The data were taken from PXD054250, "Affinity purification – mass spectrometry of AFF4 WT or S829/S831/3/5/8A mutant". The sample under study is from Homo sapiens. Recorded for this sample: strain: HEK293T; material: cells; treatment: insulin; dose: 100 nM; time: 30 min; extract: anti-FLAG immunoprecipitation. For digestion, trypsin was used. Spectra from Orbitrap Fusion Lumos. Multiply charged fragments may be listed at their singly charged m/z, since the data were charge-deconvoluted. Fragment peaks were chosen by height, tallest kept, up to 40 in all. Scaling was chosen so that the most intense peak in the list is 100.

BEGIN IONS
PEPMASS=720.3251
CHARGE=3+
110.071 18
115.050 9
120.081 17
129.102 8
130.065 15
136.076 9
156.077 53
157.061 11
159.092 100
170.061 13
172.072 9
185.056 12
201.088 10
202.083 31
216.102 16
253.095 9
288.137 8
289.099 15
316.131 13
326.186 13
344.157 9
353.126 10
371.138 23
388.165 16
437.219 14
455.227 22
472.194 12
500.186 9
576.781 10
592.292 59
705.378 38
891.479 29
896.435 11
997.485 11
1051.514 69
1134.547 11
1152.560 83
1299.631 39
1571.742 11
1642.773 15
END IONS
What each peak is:
y1	156.08
y3	326.19
y4	455.23
y5	592.29
y6	705.38
y8	891.48
y9	1051.51
y10	1152.56
y10++	576.78
y11	1299.63
y14	1571.74
y15	1642.77
b2	202.08
b3	388.17
y4-H2O	437.22
y10-H2O	1134.55
b2-NH3	185.06
b3-NH3	371.14
b4-NH3	500.19
internal GN	172.07
internal EA	201.09
internal NT	216.10
internal WE-CO	288.14
internal WE	316.13
internal AGNT	344.16
immonium H	110.07
immonium F	120.08
immonium W	159.09
Assignment: SNWEAGNTFTC(cam)SVLHEGLH (prob. 0.99)
PTMs: carbamidomethylation on C11; Molecular formula: C93H135N27O31S; Theoretical neutral mass: 2157.9538 Da; Matched intensity: 85%; Bond coverage: 13 of 18; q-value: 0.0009